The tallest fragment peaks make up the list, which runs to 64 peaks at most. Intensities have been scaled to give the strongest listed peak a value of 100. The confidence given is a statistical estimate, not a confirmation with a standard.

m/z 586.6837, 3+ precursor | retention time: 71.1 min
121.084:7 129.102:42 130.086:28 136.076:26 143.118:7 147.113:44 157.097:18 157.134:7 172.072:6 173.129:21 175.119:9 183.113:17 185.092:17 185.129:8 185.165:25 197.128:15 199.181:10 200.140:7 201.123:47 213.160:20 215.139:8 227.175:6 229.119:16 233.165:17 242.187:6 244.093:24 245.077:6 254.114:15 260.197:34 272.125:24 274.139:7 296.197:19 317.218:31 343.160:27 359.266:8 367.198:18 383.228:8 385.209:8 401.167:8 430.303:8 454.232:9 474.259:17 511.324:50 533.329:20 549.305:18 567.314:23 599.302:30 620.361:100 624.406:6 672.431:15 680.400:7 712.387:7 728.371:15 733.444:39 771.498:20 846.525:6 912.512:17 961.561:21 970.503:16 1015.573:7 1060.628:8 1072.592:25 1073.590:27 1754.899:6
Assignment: LSLPSSLVDLISSSVLK
Confidence: almost certain, 99%
Molecular formula: C79H140N18O26
Theoretical neutral mass: 1757.0186 Da
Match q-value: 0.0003
Source protein: Anthranilate synthase component 1 (trpE, B6EJA7)
Taxon: Aliivibrio salmonicida
Order not fixed by the main ion series: L1-S2, L3-L7
Fragment ions: y1-H2O+ at 129.10; y1-NH3+ at 130.09; y1+ at 147.11; a2+ at 173.13; b2-H2O+ at 183.11; b2+ at 201.12; y4-NH3++ at 215.14; y2-H2O+ at 242.19; int PSS-H2O at 254.11; y2+ at 260.20; int PSS at 272.13; int SSV at 274.14; b3-H2O+ at 296.20; y3+ at 359.27; int SLPS at 385.21; y5+ at 533.33; b6-H2O+ at 567.31; int PSSLVD at 599.30; y6+ at 620.36; b7-H2O+ at 680.40; y7+ at 733.44; y8+ at 846.53; b9+ at 912.51; y9+ at 961.56; y10+ at 1060.63

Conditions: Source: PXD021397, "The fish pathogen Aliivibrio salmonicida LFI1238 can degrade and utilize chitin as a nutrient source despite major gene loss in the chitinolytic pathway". Organism of origin: Aliivibrio salmonicida LFI1238. Protease for the digest: trypsin. MS instrument: Q Exactive | fragmentation: HCD.